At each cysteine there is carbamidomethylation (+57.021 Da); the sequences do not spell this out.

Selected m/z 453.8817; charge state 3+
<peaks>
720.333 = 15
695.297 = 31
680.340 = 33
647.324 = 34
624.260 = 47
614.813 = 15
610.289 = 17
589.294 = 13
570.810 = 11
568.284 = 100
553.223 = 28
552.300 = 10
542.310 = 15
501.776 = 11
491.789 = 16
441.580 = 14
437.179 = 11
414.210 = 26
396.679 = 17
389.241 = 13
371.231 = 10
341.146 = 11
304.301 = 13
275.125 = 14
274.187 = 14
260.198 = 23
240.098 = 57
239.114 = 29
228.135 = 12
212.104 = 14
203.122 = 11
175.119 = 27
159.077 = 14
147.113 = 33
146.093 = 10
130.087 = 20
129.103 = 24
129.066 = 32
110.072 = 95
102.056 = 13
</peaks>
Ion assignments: immonium E at 102.06, y1 at 175.12, y7++ at 396.68, b4 at 414.21, y4 at 553.22, b6 at 568.28, y5 at 624.26, b7-H2O at 647.32, y6 at 695.30
Call: REGAPGPAASCMR (firm)
Modified residues: only the fixed ones
Molecular formula: C53H90N20O18S2
Calculated monoisotopic mass: 1358.6183 Da
Mass error: +3.6 ppm
Matched intensity: 34%
Protein: Krueppel-like factor 2 (KLF2, Q9Y5W3)
Protein's organism: Homo sapiens
Neutral mass: 1358.623 Da

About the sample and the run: The analysed material came from Homo sapiens. Sample details: strain: U2OS; material: cells; method: Q Exactive HF. The proteins were cleaved with trypsin. How were the ions fragmented? By HCD.